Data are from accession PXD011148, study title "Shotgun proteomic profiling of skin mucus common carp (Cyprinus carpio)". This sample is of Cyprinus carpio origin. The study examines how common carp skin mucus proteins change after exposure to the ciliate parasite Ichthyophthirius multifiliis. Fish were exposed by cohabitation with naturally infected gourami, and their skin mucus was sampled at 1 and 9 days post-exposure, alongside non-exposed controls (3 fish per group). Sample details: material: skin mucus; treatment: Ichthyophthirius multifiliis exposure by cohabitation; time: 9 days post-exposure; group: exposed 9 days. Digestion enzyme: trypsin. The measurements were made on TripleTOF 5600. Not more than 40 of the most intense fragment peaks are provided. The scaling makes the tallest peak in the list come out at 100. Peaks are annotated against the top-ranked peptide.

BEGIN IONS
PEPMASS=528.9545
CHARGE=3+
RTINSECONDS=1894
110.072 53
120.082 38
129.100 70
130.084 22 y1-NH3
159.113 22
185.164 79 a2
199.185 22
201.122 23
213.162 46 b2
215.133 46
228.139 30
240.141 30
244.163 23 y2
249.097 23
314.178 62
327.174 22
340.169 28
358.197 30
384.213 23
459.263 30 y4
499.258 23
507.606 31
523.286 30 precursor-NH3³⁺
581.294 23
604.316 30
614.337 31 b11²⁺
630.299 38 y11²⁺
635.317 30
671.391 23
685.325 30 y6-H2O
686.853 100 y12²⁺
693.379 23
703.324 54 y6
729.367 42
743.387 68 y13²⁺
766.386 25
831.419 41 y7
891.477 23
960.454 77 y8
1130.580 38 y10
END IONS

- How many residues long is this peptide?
  14 amino acid residues.

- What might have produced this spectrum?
  VLLEAVEKDETNPK
Confidence: 99%

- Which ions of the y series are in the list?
  y2, y4, y6, y7, y8, y10, y11, y12 and y13.

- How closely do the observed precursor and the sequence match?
  The mass error is +0.6 ppm, as the calculated m/z is 528.9542.